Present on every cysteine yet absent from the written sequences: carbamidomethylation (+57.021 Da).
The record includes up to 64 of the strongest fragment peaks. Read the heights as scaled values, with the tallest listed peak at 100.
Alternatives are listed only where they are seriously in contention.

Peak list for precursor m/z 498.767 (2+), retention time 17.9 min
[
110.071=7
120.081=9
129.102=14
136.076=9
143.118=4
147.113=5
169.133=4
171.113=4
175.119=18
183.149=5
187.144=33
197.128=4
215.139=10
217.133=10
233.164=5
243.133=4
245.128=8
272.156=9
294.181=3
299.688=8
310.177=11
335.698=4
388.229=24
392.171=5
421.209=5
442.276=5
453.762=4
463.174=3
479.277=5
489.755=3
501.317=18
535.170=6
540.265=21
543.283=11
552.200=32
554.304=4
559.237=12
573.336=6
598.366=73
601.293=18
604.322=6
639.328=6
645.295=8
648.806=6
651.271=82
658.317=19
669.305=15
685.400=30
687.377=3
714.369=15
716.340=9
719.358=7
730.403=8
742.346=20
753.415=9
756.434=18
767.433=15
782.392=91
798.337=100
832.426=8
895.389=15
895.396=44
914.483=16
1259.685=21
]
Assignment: TLLETEYK
Conf.: 0.99
Modified residues: none; Monoisotopic mass: 995.5175 Da; Backbone bonds with an ion: 5 of 7; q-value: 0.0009; Protein match: HTH La-type RNA-binding domain-containing protein (CHLRE_10g441200v5, A0A2K3DAI3); Observed mass: 995.519 Da; Order taken from the database: T1-L2, T5-E6
Annotation: {"782.39": "y6", "187.14": "a2", "540.27": "y4", "669.31": "y5", "129.10": "y1-H2O", "310.18": "y2", "215.14": "b2", "136.08": "Imm-Y", "421.21": "y3-H2O", "147.11": "y1", "197.13": "b2-H2O", "489.76": "p-H2O++"}
Probable second peptide in the scan: FLKPSPAASPIVNR [z=3] - y1 175.12, y3 388.23, y4 501.32, b5 573.34, y5 598.37, y6 685.40, y7 756.43

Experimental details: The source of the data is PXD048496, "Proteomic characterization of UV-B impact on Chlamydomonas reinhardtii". Organism(s): Chlamydomonas reinhardtii. Experimental condition: material: cells, membrane-enriched pellet; treatment: control (UV-B blocked); time: 16 h; medium: High Salt Medium. The protease here was trypsin. The instrument used was Q Exactive HF.